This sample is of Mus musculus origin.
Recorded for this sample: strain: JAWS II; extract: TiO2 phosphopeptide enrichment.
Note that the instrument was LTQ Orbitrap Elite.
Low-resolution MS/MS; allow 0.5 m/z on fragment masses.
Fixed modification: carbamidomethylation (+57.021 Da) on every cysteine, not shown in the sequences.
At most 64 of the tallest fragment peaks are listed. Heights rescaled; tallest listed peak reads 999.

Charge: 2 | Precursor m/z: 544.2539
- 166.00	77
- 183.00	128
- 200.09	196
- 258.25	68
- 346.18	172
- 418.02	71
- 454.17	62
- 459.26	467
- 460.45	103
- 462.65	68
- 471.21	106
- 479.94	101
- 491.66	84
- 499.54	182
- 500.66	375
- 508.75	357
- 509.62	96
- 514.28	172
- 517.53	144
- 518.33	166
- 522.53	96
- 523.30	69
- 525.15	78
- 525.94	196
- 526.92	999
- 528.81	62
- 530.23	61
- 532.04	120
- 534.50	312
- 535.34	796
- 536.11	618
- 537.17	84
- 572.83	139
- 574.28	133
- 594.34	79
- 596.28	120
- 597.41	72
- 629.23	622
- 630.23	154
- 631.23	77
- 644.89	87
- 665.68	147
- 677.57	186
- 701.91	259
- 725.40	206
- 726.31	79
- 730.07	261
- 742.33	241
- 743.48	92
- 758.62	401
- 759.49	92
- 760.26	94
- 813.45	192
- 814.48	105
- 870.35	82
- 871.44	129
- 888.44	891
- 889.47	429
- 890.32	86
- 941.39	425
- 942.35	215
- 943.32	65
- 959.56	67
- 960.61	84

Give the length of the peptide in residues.
The peptide is 8 residues long.

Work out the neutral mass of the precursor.
1086.493 Da, i.e. (m/z − 1.00728) × 2.

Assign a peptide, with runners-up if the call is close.
KANWLM[Oxidation]T[Phospho]K, strong, 85%; or KANW[Oxidation]LMT[Phospho]K, very weak, 10%

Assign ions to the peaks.
b2-NH3 183.00, b2 200.09, p-H2O^2 535.34, b5-NH3 596.28, b6-H2O 742.33, b6-H2O 13C 743.48, b6 760.26, y6-H2O 870.35, y6-NH3 871.44, y6 888.44, y6 13C 889.47, b7 941.39, b7 13C 942.35, y7 959.56

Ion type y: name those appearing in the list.
y6 and y7.

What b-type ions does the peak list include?
b2, b6 and b7.

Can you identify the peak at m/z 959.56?
m/z 959.56 is due to y7, that is, the last 7 residues (ANWLMTK), charge 1+.